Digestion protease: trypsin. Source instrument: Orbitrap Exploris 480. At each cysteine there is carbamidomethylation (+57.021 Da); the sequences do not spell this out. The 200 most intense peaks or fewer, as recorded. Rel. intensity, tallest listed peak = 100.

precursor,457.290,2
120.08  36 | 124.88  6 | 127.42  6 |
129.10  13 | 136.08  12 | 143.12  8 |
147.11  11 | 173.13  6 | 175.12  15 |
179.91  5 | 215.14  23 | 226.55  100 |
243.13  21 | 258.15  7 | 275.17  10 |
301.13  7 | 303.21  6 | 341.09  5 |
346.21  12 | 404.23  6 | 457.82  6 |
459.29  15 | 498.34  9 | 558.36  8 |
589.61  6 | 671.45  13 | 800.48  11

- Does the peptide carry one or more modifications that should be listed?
  None.

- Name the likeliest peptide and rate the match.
  IELVLAQK [firm]

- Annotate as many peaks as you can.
  129.10: y1-18
147.11: y1
215.14: a2
243.13: b2
258.15: y2-17
275.17: y2
346.21: y3
459.29: y4
558.36: y5
671.45: y6
800.48: y7

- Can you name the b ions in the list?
  b2.

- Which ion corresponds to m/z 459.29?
  The signal at m/z 459.29 is annotated y4: the last 4 residues (LAQK), charge 1+.